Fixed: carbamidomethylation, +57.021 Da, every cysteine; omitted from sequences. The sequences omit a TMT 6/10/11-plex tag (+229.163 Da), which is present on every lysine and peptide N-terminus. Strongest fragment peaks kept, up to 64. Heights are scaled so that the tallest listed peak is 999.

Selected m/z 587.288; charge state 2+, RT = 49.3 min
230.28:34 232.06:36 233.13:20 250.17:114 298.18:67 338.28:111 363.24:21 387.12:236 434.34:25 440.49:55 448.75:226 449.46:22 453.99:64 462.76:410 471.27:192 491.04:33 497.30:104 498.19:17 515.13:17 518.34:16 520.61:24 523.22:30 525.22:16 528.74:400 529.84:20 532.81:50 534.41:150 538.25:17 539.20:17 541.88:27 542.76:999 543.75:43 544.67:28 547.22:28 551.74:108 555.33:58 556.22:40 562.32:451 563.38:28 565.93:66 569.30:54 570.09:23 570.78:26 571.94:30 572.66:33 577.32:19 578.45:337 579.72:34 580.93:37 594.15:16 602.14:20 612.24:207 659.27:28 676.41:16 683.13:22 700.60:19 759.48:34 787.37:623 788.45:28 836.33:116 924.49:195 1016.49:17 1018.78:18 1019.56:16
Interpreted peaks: 250.17 (y2 +CA), 387.12 (y3 +H), 612.24 (y5 +PQ), 434.34 (b2 +GF), 562.32 (b4 +GA), 659.27 (b5 +P), 787.37 (b6 +Q), 924.49 (b7 +H), 462.76 (b7++), 542.76 (b8++ +C), 232.06 (y2-H2O), 759.48 (a6), 578.45 (precursor-H2O++), 563.38 (b4 isotope), 788.45 (b6 isotope)
Best hit: GFGAPQHCA
ID confidence: almost certain
Modifications: only the fixed ones
Formula: C48[13C]4H77N14[15N]O14S
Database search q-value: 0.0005
Protein: Xanthine dehydrogenase (PAPYR_7178, A0ABQ8UI25)
Protein positions: 868-876
Taxon: Paratrimastix pyriformis
Termini: one end was not made by the enzyme
Stretches of unproven order: G1-F2, G3-A4

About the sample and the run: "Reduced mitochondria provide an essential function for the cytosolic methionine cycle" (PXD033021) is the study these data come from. Sample organism: Paratrimastix pyriformis. Experimental condition: material: cells; tmt channels: differential centrifugation subcellular fractions (LOPIT). The proteins were cleaved with trypsin. The instrument in this experiment was Orbitrap Fusion; ions were fragmented by CID. MS2 resolution: low (0.5 m/z tolerance).